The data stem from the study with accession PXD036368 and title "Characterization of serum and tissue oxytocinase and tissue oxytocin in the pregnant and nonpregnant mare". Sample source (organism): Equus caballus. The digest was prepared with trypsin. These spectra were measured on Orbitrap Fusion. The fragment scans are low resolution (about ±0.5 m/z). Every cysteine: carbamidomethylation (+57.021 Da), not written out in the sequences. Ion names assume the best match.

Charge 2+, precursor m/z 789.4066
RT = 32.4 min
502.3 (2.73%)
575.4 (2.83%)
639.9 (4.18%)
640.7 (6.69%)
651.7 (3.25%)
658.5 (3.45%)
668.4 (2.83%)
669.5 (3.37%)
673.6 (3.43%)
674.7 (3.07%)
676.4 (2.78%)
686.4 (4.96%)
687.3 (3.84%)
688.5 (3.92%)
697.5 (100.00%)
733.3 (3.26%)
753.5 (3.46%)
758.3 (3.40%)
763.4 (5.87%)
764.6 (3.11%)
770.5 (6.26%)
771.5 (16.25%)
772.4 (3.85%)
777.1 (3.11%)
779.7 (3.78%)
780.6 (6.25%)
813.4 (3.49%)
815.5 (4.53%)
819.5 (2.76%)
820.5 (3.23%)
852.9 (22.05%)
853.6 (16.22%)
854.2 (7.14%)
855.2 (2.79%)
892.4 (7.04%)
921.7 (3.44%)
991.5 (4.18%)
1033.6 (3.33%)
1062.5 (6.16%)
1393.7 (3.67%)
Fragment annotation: 575.4: y5, 676.4: y6 +T, 763.4: y7 +S, 892.4: y8 +E, 991.5: y9 +V, 1062.5: y10 +A, 1393.7: y13 +PSF, 697.5: y13++, 686.4: b7, 815.5: b8 +E, 668.4: b7-H2O, 780.6: precursor-H2O++, 764.6: y7 M+1
Ranking: {"IAPSFAVESTEDALK": "high, 99%"}
Modifications: none; Elemental formula: C70H112N16O25; Theoretical neutral mass: 1576.7985 Da; Precursor mass error: +0.1 ppm; Explained intensity: 51%; Bonds covered: 7 of 14; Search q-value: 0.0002; Source protein: Carbamoyl-phosphate synthase [ammonia], mitochondrial (CPS1, A0A5F5PLR6); Precursor neutral mass: 1576.799 Da; Stretches of unproven order: I1-A2, P3-F5, E11-K15